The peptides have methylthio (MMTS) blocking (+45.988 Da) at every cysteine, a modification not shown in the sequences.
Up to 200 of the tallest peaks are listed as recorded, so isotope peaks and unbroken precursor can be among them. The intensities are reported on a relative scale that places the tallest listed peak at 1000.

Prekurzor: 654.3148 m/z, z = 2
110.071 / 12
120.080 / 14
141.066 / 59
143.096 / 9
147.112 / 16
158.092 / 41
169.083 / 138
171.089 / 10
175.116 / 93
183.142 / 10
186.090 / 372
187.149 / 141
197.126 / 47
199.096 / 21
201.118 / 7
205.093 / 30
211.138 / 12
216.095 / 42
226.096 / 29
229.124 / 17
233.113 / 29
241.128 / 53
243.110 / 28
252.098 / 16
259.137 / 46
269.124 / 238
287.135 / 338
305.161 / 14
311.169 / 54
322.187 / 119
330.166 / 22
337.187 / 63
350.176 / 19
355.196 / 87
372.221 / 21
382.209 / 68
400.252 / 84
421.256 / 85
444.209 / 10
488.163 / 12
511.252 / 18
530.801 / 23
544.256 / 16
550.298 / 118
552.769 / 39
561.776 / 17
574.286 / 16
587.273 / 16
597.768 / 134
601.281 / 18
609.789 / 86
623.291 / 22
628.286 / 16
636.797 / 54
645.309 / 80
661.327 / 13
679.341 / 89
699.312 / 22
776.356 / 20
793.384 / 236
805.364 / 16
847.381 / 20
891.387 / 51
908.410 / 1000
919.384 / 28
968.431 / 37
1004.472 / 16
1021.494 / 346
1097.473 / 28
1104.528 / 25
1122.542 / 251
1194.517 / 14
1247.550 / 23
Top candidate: ANTIDNEEVFR - 99%
PTMs: none | Formula: C55H86N16O21 | Intensity explained: 70% | Backbone bonds with an ion: 8 of 10 | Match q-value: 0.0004 | Source protein: GLOBIN domain-containing protein (HPBE_LOCUS22109, A0A183GHQ5) | Organism: Heligmosomoides polygyrus
Ions assigned:
908.410	y(7)+
186.090	b(2)+
1021.494	y(8)+
287.135	b(3)+
1122.542	y(9)+
269.124	b(3)-H2O+
793.384	y(6)+
322.187	y(2)+
550.298	y(4)+
679.341	y(5)+
609.789	y(10)-H2O++
421.256	y(3)+
645.309	prec-H2O++
382.209	b(4)-H2O+
891.387	y(7)-NH3+
259.137	a(3)+
158.092	a(2)+
552.769	y(9)-H2O++
968.431	b(9)-H2O+
1104.528	y(9)-H2O+
330.166	internal TID
776.356	y(6)-NH3+
511.252	y(8)++
561.776	y(9)++
1004.472	y(8)-NH3+
120.080	imm F
305.161	y(2)-NH3+
661.327	y(5)-H2O+
488.163	internal DNEE
444.209	internal NTID

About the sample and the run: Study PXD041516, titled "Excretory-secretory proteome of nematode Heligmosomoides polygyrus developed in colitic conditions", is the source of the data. Source species: Heligmosomoides polygyrus bakeri. Sample conditions: material: excretory-secretory products; time: L4 stage (6 days post infection). Peptides were produced with trypsin as the protease. Recorded on LTQ Orbitrap Elite.